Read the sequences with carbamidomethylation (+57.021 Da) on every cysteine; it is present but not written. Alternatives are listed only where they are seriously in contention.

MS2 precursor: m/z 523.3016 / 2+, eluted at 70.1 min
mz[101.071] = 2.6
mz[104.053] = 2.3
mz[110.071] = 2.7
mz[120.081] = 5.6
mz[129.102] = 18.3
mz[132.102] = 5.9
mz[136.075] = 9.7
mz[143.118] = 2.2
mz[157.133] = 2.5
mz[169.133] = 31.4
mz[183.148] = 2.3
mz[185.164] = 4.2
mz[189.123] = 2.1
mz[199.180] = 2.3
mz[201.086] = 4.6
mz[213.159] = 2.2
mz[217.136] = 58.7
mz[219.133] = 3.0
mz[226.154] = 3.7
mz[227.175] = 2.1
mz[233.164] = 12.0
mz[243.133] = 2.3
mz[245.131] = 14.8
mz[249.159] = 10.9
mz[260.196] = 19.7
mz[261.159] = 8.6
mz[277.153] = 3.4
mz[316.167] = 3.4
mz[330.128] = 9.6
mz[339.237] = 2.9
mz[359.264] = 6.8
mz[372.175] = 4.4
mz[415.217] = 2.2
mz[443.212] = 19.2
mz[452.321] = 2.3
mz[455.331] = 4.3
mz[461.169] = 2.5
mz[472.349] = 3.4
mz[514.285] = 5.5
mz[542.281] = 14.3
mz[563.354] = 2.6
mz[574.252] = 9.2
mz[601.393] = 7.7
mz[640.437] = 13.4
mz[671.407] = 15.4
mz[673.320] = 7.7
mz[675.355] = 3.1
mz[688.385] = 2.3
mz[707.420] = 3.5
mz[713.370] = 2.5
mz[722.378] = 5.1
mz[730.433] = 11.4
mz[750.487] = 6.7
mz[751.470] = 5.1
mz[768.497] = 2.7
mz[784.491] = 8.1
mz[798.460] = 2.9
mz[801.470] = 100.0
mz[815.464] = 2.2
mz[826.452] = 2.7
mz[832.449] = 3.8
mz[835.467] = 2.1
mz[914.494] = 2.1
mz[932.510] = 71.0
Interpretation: IMAEELVKL - 99%
Modified residues: none | Matched intensity: 59% | Backbone bonds with an ion: 8 of 8 | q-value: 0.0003 | Measured neutral mass: 1044.589 Da
Ion assignments:
y1	132.102
y2	260.196
y3	359.264
y4	472.349
y5	601.393
y6	730.433
y7	801.470
y8	932.510
b2	245.131
b3	316.167
b5	574.252
b8	914.494
a2	217.136
int LV-CO	185.164
int AE	201.086
int LV	213.159
int EL	243.133
int AEE	330.128
int EEL	372.175
int AEEL	443.212
int MAEE	461.169
imm. M	104.053

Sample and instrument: PMA-differentiated THP-1 cells infected with BCG-GFP; lysis, immunoprecipitation with W6/32 (HLA class I), acid elution, RP-HPLC cleanup into two pooled fractions (odd/even); nanoLC-MS/MS on Orbitrap Fusion Lumos, HCD, searched with no enzyme specificity. Sample details: organism: Homo sapiens infected with Mycobacterium bovis BCG; strain: THP-1; material: macrophage-like cells (PMA-differentiated); treatment: infection with BCG-GFP; extract: HLA class I-bound peptides (W6/32 immunoprecipitation); fraction: pooled odd HPLC fractions. Enzyme: none (no digestion step). Instrument of acquisition: Orbitrap Fusion Lumos.